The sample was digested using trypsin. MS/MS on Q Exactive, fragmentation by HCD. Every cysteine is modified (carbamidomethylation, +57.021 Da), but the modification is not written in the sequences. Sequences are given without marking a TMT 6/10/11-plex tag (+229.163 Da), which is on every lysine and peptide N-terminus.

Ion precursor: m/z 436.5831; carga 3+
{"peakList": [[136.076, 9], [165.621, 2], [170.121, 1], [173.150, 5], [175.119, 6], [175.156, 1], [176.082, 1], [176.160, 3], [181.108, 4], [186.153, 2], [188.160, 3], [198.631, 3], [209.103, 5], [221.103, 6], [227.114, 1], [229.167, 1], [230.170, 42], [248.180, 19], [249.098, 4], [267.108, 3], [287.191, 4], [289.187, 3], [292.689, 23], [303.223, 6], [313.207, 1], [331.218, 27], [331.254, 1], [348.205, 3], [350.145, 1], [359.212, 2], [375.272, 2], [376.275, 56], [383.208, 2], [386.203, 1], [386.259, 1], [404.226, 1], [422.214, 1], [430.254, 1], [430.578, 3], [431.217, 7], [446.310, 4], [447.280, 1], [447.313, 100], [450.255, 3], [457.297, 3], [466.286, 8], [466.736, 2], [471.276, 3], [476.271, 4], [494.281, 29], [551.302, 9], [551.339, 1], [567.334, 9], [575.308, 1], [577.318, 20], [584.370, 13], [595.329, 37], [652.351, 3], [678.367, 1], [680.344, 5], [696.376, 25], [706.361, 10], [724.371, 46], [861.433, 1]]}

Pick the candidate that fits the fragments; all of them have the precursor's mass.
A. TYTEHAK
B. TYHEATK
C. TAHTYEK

The answer is A, TYTEHAK.

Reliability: 0.99
Ion assignments: y2 = 447.313; y1 = 376.275; b4 = 724.371; intact tag = 230.170; b3 = 595.329; b2 = 494.281; b1 = 331.218; a4 = 696.376; y3++ = 292.689; b3-H2O = 577.318; y3 = 584.370; b4-H2O = 706.361; a3 = 567.334; Imm-Y = 136.076; a2 = 466.286; b5++ = 431.217; a1 = 303.223; int HA = 209.103; int EH-H2O = 249.098; int HA-CO = 181.108; b2-H2O = 476.271; prec-H2O+++ = 430.578; int EH = 267.108; y4-H2O++ = 348.205; b6++ = 466.736; b5-H2O++ = 422.214; b5 = 861.433